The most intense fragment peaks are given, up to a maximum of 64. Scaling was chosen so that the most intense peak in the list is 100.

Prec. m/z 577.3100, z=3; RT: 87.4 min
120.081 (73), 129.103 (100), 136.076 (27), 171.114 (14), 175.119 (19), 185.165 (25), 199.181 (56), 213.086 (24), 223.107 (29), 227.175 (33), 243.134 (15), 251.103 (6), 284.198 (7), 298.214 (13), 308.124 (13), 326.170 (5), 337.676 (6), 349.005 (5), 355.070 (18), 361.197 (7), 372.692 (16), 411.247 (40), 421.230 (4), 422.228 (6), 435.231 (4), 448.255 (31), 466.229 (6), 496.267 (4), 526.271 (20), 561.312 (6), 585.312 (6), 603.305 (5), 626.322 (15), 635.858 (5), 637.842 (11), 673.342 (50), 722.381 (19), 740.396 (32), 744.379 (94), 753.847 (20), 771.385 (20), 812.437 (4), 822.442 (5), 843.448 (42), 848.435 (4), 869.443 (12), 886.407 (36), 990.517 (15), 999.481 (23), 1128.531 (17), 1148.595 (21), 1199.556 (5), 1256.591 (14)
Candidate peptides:
  GAKPDIGTFVAFDHVR (confidence 90%)
Calculated monoisotopic mass: 1728.8948 Da; Precursor mass error: +7.7 ppm; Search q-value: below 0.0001; Protein match: 4-hydroxyphenylpyruvate dioxygenase (hpd-1, Q22633); Position in protein: 7-22; Taxon: Caenorhabditis elegans; Residues whose order the peaks leave open: G1-I6, G7-T8, H14-V15
Explained peaks:
120.081 73 b3-18(2+)
129.103 100 none
136.076 27 none
171.114 14 IG internal
175.119 19 y1
185.165 25 none
199.181 56 none
213.086 24 PD internal
223.107 29 none
227.175 33 none
243.134 15 none
251.103 6 none
284.198 7 none
298.214 13 none
308.124 13 none
326.170 5 PDI internal
337.676 6 none
349.005 5 none
355.070 18 none
361.197 7 none
372.692 16 y6(2+)
411.247 40 y3
421.230 4 none
422.228 6 y7(2+)
435.231 4 b9-18(2+)
448.255 31 none
466.229 6 none
496.267 4 none
526.271 20 y4
561.312 6 none
585.312 6 none
603.305 5 none
626.322 15 none
635.858 5 none
637.842 11 none
673.342 50 y5
722.381 19 b8-18
740.396 32 b8
744.379 94 y6
753.847 20 none
771.385 20 none
812.437 4 none
822.442 5 none
843.448 42 y7
848.435 4 none
869.443 12 none
886.407 36 none
990.517 15 y8
999.481 23 none
1128.531 17 none
1148.595 21 y10
1199.556 5 none
1256.591 14 none
Probable second peptide in the scan: ILSYGAELDADHPGFK, charge 3, m/z 578.29; its peaks: b2 = 227.18 | y4 = 448.26 | y5 = 585.31 | y8 = 886.41 | y10 = 1128.53 | y12 = 1256.59

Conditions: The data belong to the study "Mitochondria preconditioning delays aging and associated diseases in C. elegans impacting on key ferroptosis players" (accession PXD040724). Source organism: Caenorhabditis elegans. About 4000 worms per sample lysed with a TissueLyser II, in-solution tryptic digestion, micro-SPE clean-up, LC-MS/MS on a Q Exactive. The sample: material: whole worms; extract: tryptic digest of worm lysate. The digest was prepared with trypsin. MS/MS acquired on Q Exactive.